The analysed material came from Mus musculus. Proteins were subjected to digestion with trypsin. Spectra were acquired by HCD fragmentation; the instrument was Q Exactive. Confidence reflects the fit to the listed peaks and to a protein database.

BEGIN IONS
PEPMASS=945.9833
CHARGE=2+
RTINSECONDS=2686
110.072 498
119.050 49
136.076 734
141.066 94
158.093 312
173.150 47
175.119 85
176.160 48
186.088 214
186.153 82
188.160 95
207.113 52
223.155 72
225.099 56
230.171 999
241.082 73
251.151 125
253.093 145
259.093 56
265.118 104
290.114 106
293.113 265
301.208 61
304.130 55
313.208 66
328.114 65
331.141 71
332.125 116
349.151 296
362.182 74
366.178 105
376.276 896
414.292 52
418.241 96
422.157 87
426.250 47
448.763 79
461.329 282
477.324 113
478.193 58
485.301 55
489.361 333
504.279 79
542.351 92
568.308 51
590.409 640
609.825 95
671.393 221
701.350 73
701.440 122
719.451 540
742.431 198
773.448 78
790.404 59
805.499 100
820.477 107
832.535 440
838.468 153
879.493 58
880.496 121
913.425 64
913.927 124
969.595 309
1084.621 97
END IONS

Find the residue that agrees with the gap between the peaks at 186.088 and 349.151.
It works out to 163.063, which fits tyrosine (Y) (residue mass 163.063).

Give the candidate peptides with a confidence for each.
  NAYEESLDHLETLK[TMT6plex] (confidence 99%)

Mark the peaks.
110.072,Imm-H
136.076,Imm-Y
158.093,a2
186.088,b2
223.155,int. HL-28
225.099,int. DH-28
230.171,cleaved tag
241.082,int. EE-18
251.151,int. HL
253.093,int. DH
259.093,int. EE
265.118,int. YE-28
293.113,int. YE
331.141,b3-18
332.125,b3-17
349.151,b3
366.178,int. LDH
376.276,y1
422.157,int. YEE
478.193,b4
489.361,y2
590.409,y3
701.440,y4-18
719.451,y4
832.535,y5
969.595,y6
1084.621,y7

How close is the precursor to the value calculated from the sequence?
Compared with the calculated m/z (945.9860), the error amounts to -2.8 ppm.

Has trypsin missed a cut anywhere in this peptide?
No site was missed.

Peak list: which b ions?
b2, b3 and b4.